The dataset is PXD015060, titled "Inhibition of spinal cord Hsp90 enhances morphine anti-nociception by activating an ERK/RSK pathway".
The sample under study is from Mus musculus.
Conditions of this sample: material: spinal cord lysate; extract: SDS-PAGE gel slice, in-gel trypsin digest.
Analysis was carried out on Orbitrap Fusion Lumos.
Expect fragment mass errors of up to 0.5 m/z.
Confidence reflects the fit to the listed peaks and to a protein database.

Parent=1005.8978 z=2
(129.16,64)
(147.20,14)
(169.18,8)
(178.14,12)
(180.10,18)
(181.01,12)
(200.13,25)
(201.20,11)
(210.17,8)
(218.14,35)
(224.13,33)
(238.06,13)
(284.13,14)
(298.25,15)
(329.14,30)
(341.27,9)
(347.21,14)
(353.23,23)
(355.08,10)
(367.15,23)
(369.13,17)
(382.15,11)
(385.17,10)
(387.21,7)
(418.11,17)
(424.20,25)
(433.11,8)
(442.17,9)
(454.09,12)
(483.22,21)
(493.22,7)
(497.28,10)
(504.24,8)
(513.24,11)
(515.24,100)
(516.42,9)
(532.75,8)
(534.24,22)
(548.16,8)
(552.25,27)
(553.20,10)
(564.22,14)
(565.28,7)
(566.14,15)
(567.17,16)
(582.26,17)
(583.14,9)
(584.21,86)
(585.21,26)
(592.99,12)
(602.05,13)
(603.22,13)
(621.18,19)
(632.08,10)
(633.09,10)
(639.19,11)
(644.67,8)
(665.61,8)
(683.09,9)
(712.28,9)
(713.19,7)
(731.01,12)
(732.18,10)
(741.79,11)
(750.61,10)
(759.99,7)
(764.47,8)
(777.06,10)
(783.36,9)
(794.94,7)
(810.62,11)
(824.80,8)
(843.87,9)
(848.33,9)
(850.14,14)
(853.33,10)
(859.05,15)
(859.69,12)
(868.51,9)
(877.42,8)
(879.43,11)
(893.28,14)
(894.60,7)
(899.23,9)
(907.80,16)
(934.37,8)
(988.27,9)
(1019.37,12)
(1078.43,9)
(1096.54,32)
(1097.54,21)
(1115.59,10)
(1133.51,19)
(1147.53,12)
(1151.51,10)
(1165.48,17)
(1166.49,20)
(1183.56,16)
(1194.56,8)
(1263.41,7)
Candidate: S[+79.9663]PGEAKS[+79.9663]PSEAKS[+79.9663]PAEAK (0.95)
Chemical formula: C74H126N21O38P3
Share of listed intensity explained: 41%
Backbone bonds with an ion: 6 of 17
Precursor neutral mass: 2009.781 Da
Residues the ladder does not order: S1-S7, P8-S13
Annotation: 515.24: y5; 584.21: y6-H3PO4; 129.16: y1-H2O; 218.14: y2; 224.13: b3-H3PO4; 1096.54: y11-H3PO4; 329.14: y3-H2O; 552.25: b6-H3PO4; 585.21: y6-H3PO4+i; 200.13: y2-H2O; 424.20: b5-H3PO4; 353.23: b4-H3PO4; 418.11: y4; 347.21: y3; 147.20: y1; 553.20: b6-H3PO4+i; 783.36: y8-H3PO4; 516.42: y5+i; 712.28: y7-H3PO4; 504.24: b5-H2O; 433.11: b4-H2O; 1194.56: y11; 1263.41: y12-H3PO4